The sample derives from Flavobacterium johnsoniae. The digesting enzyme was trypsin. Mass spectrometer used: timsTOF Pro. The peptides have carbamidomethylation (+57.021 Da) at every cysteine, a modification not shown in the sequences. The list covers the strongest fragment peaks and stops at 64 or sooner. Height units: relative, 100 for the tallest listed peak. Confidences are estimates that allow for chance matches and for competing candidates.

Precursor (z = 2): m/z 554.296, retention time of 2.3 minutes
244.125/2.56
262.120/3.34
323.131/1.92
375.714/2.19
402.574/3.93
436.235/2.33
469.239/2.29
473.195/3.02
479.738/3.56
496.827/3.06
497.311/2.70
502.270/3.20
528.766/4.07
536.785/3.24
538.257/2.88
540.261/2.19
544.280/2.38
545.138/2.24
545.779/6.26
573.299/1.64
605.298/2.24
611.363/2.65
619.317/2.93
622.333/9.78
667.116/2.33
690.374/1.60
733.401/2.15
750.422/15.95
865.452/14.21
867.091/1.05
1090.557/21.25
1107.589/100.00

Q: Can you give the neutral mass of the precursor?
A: 1106.577 Da = 2 × (m/z − 1.00728).

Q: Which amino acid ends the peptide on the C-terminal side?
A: Arginine, i.e. R.

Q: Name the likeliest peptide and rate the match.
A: NKDKSVNFR (0.99)

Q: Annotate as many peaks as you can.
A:
mz,ion
1107.59,precursor
750.42,y(6)
865.45,y(7)
622.33,y(5)
545.78,precursor-NH3^2+
436.24,y(3)
469.24,b(4)-NH3
605.30,y(5)-NH3
375.71,y(6)^2+
733.40,y(6)-NH3
573.30,b(5)

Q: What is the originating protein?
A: TonB-dependent receptor (BKM63_04855, A0A1J7BY14), residues 870 to 878; number of other genes with the same peptide: 1.

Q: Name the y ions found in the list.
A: y3, y5, y6 and y7.

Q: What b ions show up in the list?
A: b5.

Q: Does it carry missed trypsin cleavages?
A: 2, C-terminal to K2 and K4.